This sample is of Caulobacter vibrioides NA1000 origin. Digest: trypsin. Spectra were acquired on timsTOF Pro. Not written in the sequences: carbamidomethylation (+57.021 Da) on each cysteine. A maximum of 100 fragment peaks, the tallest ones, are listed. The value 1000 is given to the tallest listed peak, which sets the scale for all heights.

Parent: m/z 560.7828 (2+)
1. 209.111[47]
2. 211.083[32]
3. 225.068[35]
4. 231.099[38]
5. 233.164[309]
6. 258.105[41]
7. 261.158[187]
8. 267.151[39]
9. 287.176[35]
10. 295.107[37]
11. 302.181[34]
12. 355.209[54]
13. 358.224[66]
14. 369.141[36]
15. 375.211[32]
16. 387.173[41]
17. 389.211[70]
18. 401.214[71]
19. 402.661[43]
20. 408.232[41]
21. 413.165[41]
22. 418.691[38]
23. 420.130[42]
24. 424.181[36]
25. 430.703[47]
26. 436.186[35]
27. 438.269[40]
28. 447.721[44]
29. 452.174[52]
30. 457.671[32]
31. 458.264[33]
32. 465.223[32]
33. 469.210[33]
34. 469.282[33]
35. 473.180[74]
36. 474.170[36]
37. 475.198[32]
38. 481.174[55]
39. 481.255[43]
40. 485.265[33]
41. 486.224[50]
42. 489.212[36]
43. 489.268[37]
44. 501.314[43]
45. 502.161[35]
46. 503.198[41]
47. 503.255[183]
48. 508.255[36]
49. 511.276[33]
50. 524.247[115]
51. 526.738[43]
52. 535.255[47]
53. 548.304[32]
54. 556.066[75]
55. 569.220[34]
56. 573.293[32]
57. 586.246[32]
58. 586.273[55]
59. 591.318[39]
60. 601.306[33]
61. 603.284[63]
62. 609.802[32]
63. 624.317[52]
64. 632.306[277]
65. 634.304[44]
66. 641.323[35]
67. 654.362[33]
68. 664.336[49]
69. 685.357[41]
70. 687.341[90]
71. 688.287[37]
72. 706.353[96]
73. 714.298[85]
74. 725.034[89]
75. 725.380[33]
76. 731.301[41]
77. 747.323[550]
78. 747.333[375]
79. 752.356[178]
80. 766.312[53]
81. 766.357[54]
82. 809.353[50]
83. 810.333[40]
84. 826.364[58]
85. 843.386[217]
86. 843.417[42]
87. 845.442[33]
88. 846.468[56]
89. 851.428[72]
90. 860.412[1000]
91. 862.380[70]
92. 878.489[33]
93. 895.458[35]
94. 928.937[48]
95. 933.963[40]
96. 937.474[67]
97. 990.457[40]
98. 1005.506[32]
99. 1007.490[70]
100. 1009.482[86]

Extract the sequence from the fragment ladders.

The 2+ precursor at m/z 560.7828 corresponds to a neutral mass of 1119.551 Da.

y series, C-terminal residue first, counted from water plus a proton (19.018):
y ion 389.211: +370.193 = a stretch that the mass alone does not identify
y ion 503.255: +114.044 = N
y ion 632.306: +129.051 = E
y ion 747.323: +115.017 = D
y ion 860.412: +113.089 = L/I
y ion 1007.490: +147.078 = F
From the last y ion up to MH+: 113.07 = L/I

Series: b; read from: N-terminus; start: a proton (1.007):
b2 261.158: +260.151 = a gap that could be F + L/I
b4 489.268: +228.110 = a gap that could be D + L/I, or E + V, or M + P

Partial sequence: LFLDEN{370.193}. Mass does not tell L from I, so L stands for either.

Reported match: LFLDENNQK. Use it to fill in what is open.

The gap of 370.193 is NQK, calculated 370.196.
Total: 1119.556 Da calculated, 1119.551 Da from the precursor.

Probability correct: 99%
Interpreted peaks: a2 at 233.164 | b2 at 261.158 | y3 at 389.211 | y7 2+ at 430.703 | y4-NH3 at 486.224 | b4 at 489.268 | y4 at 503.255 | y5 at 632.306 | y6 at 747.323 | y7-NH3 at 843.386 | y7 at 860.412 | y8-NH3 at 990.457 | y8 at 1007.490